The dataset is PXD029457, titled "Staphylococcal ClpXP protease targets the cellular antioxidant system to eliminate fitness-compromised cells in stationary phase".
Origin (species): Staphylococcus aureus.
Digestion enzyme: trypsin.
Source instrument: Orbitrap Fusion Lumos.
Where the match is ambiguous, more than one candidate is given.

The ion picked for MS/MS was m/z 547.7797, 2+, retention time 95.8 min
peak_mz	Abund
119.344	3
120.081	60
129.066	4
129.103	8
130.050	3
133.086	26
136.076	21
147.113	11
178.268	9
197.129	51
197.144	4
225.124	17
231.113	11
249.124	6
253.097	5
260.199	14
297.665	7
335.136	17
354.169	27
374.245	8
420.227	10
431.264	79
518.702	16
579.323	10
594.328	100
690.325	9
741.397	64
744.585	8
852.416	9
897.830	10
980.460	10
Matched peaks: y1 +K 147.113; y2 +L 260.199; y3 +N 374.245; y4 +G 431.264; y5 +Y 594.328; y5²⁺ 297.665; y6 +F 741.397; b2 +(-17.03)-QI 225.124; b3 +E 354.169; y1-H2O 129.103; a2 197.129; int. YGN 335.136; imm(F) 120.081; imm(Y) 136.076
Sequences that fit:
1. (-17.03)-QIEFYGNLK [very high]
PTMs: cyclisation to pyroglutamate on the N-terminus; Molecular formula: C52H75N11O15; Error: +0.4 ppm; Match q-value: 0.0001; Observed mass: 1093.545 Da; Stretches of unproven order: Q1-I2